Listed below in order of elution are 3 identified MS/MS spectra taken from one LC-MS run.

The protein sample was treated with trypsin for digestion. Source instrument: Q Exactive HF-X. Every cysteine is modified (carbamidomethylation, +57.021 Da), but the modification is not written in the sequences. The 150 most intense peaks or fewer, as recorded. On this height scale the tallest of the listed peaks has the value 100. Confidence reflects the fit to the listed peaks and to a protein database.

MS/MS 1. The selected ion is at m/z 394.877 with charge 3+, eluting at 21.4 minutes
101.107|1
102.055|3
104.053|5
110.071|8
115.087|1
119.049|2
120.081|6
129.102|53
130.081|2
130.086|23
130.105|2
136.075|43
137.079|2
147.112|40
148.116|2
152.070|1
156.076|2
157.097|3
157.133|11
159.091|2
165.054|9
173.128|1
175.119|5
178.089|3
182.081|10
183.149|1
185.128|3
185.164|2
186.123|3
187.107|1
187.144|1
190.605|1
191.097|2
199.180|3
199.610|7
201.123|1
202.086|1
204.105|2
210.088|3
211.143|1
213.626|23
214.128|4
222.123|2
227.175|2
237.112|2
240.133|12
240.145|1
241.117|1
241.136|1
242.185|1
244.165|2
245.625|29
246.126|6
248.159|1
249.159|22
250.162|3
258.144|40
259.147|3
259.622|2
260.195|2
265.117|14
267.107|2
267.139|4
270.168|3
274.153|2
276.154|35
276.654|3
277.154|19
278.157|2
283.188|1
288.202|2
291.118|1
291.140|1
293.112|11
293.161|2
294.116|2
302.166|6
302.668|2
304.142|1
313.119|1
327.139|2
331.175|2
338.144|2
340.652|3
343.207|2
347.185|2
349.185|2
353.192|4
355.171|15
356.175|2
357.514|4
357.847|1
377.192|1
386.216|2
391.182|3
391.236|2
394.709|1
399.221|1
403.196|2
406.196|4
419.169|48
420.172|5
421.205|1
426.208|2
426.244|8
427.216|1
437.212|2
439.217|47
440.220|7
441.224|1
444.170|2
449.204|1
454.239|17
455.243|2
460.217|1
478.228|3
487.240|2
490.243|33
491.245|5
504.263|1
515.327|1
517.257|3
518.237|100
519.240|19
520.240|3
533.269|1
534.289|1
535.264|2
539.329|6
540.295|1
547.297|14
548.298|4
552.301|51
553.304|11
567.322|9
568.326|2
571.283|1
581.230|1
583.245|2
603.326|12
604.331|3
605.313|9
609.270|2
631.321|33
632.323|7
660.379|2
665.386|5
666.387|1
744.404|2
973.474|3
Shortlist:
* M[Oxidation]RDVILYEK, 0.99
Theoretical neutral mass: 1181.6114 Da
Measured neutral mass: 1181.609 Da
Stretches of unproven order: M1-R2
Marked peaks: immonium K at 101.107; immonium E at 102.055; immonium M at 104.053; y1-H2O at 129.102; y1-NH3 at 130.086; y1-H2O isotope at 130.105; immonium Y at 136.075; immonium Y isotope at 137.079; y1 at 147.112; y1 isotope at 148.116; internal-IL-CO at 199.180; b3 2+ at 210.088; internal-IL at 227.175; b2-CH4SO at 240.145; internal-LY-CO at 249.159; internal-LY-CO isotope at 250.162; y2-H2O at 258.144; y2-H2O isotope at 259.147; b4 2+ at 259.622; internal-YE-CO at 265.117; y2 at 276.154; internal-LY at 277.154; internal-LY isotope at 278.157; internal-YE at 293.112; internal-YE isotope at 294.116; b2 at 304.142; b3-CH4SO at 355.171; b3-CH4SO isotope at 356.175; internal-LYE at 406.196; b3 at 419.169; b3 isotope at 420.172; y3-H2O at 421.205; y3 at 439.217; y3 isotope at 440.220; y3 2nd isotope at 441.224; b7 2+ at 454.239; a4 at 490.243; a4 isotope at 491.245; b4 at 518.237; b4 isotope at 519.240; b4 2nd isotope at 520.240; y4-H2O at 534.289; y4 at 552.301; y4 isotope at 553.304; b5-CH4SO at 567.322; b5-CH4SO isotope at 568.326; a5 at 603.326; a5 isotope at 604.331; b5 at 631.321; b5 isotope at 632.323; y5 at 665.386; y5 isotope at 666.387; b6 at 744.404

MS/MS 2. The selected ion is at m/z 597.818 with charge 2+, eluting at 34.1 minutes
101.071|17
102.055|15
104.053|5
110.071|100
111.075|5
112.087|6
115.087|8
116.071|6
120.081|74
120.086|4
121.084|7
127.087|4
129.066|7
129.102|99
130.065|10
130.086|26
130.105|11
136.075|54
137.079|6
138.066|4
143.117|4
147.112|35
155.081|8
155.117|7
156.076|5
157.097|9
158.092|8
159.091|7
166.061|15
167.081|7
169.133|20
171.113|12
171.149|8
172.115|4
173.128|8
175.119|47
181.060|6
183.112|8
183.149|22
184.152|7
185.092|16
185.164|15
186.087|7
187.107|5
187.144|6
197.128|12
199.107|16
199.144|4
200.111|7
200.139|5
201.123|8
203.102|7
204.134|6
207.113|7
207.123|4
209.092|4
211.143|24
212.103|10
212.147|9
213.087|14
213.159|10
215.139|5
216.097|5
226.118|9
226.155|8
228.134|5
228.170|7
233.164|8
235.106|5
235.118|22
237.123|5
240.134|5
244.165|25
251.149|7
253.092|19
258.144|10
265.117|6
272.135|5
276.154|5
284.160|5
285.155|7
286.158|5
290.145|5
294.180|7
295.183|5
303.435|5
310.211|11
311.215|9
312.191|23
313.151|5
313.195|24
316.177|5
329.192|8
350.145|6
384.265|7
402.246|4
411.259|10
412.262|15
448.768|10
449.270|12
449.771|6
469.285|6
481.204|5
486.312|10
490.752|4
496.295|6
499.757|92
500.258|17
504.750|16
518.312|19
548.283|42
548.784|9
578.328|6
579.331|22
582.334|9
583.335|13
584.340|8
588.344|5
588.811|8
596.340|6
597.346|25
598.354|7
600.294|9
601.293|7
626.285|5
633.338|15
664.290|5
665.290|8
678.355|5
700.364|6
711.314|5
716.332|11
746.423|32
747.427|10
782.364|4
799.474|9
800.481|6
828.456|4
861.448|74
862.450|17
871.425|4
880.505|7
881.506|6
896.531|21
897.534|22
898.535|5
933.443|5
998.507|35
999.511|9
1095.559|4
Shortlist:
* VPHDLDMVLR, 0.99
Theoretical neutral mass: 1193.6227 Da
Measured neutral mass: 1193.621 Da
Stretches of unproven order: M7-L9
Marked peaks: immonium M at 104.053; immonium H at 110.071; immonium H isotope at 111.075; immonium R-NH3 at 112.087; y1-NH3 at 158.092; a2 at 169.133; y1 at 175.119; b2 at 197.128; b3-H2O at 316.177; internal-PHD at 350.145; internal-HDLD at 481.204; y8-H2O 2+ at 490.752; y8 2+ at 499.757; y8 2+ isotope at 500.258; y4 at 518.312; y9 2+ at 548.283; y9 2+ isotope at 548.784; precursor-H2O 2+ at 588.811; y5 at 633.338; y6 at 746.423; y6 isotope at 747.427; y7 at 861.448; y7 isotope at 862.450; y8 at 998.507; y8 isotope at 999.511; y9 at 1095.559

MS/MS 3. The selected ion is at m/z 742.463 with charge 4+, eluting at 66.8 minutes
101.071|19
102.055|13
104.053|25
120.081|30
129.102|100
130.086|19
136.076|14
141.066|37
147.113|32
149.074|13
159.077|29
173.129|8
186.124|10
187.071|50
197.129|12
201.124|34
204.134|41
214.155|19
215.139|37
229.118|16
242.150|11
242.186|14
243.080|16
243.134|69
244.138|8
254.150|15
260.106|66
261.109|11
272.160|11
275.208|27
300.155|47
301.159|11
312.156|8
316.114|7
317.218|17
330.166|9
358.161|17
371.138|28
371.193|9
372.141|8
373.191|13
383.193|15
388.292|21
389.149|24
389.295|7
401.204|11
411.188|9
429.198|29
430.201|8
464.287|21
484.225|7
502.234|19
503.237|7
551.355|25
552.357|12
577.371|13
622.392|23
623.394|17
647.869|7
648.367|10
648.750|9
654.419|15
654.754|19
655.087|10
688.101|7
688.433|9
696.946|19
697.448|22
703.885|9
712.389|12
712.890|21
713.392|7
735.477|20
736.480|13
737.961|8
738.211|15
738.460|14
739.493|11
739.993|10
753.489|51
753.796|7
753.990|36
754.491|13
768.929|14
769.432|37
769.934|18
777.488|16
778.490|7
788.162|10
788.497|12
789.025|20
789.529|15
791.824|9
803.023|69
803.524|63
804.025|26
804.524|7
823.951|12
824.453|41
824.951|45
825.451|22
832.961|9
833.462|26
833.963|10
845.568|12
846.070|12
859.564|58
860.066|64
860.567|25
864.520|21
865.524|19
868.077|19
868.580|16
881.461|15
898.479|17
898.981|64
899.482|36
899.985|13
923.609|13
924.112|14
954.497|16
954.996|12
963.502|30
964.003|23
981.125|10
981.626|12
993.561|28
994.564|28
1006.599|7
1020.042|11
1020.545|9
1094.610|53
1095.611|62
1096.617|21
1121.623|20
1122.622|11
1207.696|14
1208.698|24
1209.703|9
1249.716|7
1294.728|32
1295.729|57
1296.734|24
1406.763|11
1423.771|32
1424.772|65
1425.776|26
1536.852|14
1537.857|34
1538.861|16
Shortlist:
* IIVRVNRPFLIAIVLKDTQSIIFLGK, 0.90
Theoretical neutral mass: 2965.8209 Da
Measured neutral mass: 2965.823 Da
Stretches of unproven order: I1-A12, S20-I21
Marked peaks: immonium Q at 101.071; immonium F at 120.081; y1-H2O at 129.102; y1-NH3 at 130.086; y1 at 147.113; y2-H2O at 186.124; y2 at 204.134; y3 at 317.218; y4 at 464.287; y5 at 577.371; b17 3+ at 654.419; b17 3+ isotope at 654.754; b17 3+ 2nd isotope at 655.087; b18 3+ at 688.101; b18 3+ isotope at 688.433; b12 2+ at 696.946; b12 2+ isotope at 697.448; precursor-H2O 4+ at 737.961; precursor-NH3 4+ at 738.211; precursor-NH3 4+ isotope at 738.460; b13 2+ at 753.489; b13 2+ isotope at 753.990; b13 2+ 2nd isotope at 754.491; y7 at 777.488; y7 isotope at 778.490; b14 2+ at 803.023; b14 2+ isotope at 803.524; b14 2+ 2nd isotope at 804.025; b14 2+ 3rd isotope at 804.524; b15 2+ at 859.564; b15 2+ isotope at 860.066; b15 2+ 2nd isotope at 860.567; b16 2+ at 923.609; b16 2+ isotope at 924.112; b17 2+ at 981.125; b17 2+ isotope at 981.626; y9 at 1006.599; y10 at 1121.623; y10 isotope at 1122.622; y11 at 1249.716
Likely interfering peptide: ADLEMQIESLTEELAYLKK (3+, m/z 742.06): b2 at 187.071; y2 at 275.208; b3 at 300.155; y3 at 388.292; b4 at 429.198; y4 at 551.355; y5 at 622.392; y6 at 735.477; y7 at 864.520; y8 at 993.561; y9 at 1094.610; y10 at 1207.696; y11 at 1294.728; y12 at 1423.771; y13 at 1536.852